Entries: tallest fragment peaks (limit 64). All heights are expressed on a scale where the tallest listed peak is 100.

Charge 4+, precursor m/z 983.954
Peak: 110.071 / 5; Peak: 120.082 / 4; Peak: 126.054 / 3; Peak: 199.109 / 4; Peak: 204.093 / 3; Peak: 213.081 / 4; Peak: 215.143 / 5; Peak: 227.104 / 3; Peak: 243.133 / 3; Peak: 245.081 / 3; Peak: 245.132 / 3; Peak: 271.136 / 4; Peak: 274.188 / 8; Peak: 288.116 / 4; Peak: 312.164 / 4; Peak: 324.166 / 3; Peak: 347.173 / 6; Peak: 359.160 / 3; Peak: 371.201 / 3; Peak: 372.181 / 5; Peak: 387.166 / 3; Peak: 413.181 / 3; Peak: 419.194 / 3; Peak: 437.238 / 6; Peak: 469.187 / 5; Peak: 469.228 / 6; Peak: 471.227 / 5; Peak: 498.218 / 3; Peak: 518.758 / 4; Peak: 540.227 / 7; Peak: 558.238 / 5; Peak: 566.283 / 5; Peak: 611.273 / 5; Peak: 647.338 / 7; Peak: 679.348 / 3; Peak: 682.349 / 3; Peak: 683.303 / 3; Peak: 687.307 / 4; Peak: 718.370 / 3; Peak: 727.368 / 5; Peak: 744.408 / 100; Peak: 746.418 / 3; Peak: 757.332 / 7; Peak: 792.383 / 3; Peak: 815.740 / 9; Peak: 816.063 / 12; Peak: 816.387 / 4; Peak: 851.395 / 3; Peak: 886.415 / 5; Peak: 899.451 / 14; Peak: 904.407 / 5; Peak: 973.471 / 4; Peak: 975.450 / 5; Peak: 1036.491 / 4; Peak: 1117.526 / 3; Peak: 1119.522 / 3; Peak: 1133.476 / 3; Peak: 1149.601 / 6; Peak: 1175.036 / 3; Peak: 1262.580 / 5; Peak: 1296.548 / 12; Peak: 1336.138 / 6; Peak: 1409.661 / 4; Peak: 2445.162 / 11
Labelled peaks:
274.188	y2
744.408	y6
973.471	y8
1296.548	y10
1409.661	y11
2445.162	y20
1336.138	y22²⁺
243.133	b2
372.181	b3
558.238	b5
757.332	b7
904.407	b8
975.450	b9
1262.580	b23²⁺
727.368	y6-NH3
1117.526	y18-NH3²⁺
469.187	b4-H2O
540.227	b5-H2O
611.273	b6-H2O
215.143	a2
199.109	int. PE-CO
227.104	int. PE
347.173	int. AQF
359.160	int. ATAD
437.238	int. EPPL
469.228	int. PLEE
471.227	int. PPFE
566.283	int. PPLEE
110.071	immonium H
120.082	immonium F
Hits: {"EIEDAAQFATADPEPPLEELGYHIYC(+57.02)NDPPFEVR": "90%"}
Modifications: carbamidomethylation on C26
Elemental formula: C176H254N42O59S
Intensity explained: 64%
Cleavages seen: 13 of 33
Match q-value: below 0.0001
Precursor neutral mass: 3931.787 Da
Residues whose order the peaks leave open: E1-I2, D4-A5, A6-Q7, T10-D12, P13-E14, P15-H23, Y25-C26, N27-D28, P29-E32, V33-R34

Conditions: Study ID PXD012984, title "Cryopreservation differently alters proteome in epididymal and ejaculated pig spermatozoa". Species of origin: Sus scrofa domesticus. The sample: material: spermatozoa. Protease for the digest: trypsin. Mass spectrometer used: TripleTOF 5600.